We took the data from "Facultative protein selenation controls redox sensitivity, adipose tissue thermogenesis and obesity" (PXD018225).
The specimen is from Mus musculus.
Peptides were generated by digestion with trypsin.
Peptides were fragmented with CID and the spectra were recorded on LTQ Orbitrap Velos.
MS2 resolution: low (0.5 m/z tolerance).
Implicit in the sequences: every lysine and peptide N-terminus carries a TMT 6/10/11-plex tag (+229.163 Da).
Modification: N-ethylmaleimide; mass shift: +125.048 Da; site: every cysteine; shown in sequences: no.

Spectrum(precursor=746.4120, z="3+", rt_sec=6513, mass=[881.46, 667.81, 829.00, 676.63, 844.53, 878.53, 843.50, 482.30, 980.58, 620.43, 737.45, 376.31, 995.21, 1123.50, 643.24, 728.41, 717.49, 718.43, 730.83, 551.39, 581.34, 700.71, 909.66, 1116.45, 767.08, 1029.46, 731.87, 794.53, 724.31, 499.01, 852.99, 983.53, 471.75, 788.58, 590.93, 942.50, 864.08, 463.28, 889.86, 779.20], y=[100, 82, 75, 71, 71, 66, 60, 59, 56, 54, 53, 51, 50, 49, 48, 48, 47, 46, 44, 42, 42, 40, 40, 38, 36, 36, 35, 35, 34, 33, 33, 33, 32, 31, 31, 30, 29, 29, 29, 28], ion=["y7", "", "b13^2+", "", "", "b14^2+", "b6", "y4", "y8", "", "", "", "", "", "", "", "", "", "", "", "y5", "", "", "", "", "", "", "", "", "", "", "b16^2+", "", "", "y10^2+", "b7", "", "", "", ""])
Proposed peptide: GVT[Formyl]DNVVDTVVHYVPLPR (prob. 35%) or something else (prob. 65%)
Neutral mass: 2236.214 Da